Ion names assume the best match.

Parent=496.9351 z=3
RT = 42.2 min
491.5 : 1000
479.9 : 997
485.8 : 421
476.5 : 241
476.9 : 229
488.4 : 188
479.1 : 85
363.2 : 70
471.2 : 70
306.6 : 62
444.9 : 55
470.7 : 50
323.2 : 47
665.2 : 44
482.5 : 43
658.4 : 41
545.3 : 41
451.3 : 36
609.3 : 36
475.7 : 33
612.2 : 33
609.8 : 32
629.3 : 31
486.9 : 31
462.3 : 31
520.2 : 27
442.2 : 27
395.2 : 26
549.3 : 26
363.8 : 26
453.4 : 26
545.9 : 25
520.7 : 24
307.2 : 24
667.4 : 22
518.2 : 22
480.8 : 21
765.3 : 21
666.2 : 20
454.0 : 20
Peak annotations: y5+ (518.2), y6+ (665.2), b1+ (442.2), b3+ (612.2), y6+ M+1 (666.2)
Possible identities: {"(tmtpro)-HVAIVM(ox)DGNGR": 0.99}
Mods: a TMTpro tag on the N-terminus and oxidation on M6 | Theoretical neutral mass: 1487.7839 Da | Taxon: Streptomyces formicae | Observed mass: 1487.783 Da | Order taken from the database: V2-A3, I4-V5, D7-R11

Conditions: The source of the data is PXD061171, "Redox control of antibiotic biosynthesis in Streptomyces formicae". The analysed material came from Streptomyces formicae. The sample: material: whole-cell biomass; medium: SFM agar; time: 5 days growth. Digested with trypsin. The mass spectrometer used was Orbitrap Eclipse, with CID as the fragmentation method. Fragment masses are of low resolution, good to about 0.5 m/z.